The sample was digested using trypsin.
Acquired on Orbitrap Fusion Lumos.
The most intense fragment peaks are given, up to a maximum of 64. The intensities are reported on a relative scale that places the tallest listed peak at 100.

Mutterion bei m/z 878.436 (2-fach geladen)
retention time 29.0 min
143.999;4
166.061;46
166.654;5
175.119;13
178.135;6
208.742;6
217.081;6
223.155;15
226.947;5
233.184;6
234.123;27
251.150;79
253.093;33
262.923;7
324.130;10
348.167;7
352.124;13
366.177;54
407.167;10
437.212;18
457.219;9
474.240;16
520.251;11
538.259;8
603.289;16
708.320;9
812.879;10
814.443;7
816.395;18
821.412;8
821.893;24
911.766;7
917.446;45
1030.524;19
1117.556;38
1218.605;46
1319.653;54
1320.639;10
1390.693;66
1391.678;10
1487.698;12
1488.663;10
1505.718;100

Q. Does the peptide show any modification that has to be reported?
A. No modification to report.

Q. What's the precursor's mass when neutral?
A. Result 1754.857 Da; calc: (m/z − 1.00728) × 2.

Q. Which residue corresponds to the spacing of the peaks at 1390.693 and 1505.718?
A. Gap: 115.025 | Match: aspartate (D) | Residue mass: 115.027

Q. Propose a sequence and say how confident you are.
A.
1. IHDATTSITNVENANR, probability 99%

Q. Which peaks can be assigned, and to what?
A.
175.119	y1
223.155	a2
251.150	b2
253.093	int HD
324.130	int HDA
348.167	b3-H2O
366.177	b3
437.212	b4
457.219	y4-NH3
474.240	y4
520.251	b5-H2O
538.259	b5
603.289	y5
816.395	y7
821.412	b8-H2O
821.893	y15^2
917.446	y8
1030.524	y9
1117.556	y10
1218.605	y11
1319.653	y12
1390.693	y13
1487.698	y14-H2O
1505.718	y14

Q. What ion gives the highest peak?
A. m/z: 1505.718 | Ion: y14 | Description: the last 14 residues (DATTSITNVENANR), charge 1+

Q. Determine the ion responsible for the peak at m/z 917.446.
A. m/z 917.446 is identified as y8, representing the last 8 residues (TNVENANR), charge 1+.

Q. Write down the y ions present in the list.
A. y1, y4, y5, y7, y8, y9, y10, y11, y12, y13, y14 and y15.

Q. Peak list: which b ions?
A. b2, b3, b4 and b5.